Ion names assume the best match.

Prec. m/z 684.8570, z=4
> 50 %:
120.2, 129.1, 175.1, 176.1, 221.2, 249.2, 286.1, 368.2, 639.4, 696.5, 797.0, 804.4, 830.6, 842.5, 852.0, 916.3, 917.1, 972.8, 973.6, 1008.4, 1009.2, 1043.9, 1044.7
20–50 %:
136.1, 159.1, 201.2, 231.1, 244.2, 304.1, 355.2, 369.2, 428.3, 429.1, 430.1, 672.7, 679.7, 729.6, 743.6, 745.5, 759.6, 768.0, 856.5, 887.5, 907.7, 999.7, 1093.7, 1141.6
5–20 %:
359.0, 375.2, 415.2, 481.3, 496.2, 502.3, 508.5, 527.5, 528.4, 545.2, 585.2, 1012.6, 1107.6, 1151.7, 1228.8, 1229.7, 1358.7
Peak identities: 175.1: y1, 502.3: y4, 759.6: y6, 830.6: y7, 1228.8: y11, 679.7: y12++, 743.6: y13++, 496.2: y13+++, 916.3: y16++, 972.8: y17++, 1008.4: y18++, 672.7: y18+++, 1043.9: y19++, 249.2: b2, 221.2: a2, 120.2: F immonium, 1229.7: y11 iso1
Candidates:
- FTTSDVAAIETDKEGVQNAKEILTR, confident, 99%
Mods: none
Mass error: +0.4 ppm
Share of listed intensity explained: 33%
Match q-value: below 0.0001
Taxon: Mus musculus

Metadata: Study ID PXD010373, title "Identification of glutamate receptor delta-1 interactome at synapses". Sampled organism(s): Mus musculus. The sample: strain: Swiss; material: brain synaptic membrane fraction; time: postnatal day 15; extract: immunoprecipitation, on-bead tryptic digest. Peptides were generated by digestion with trypsin. The instrument in this experiment was Orbitrap Fusion Lumos; ions were fragmented by HCD. Fragment tolerance: 0.5 m/z.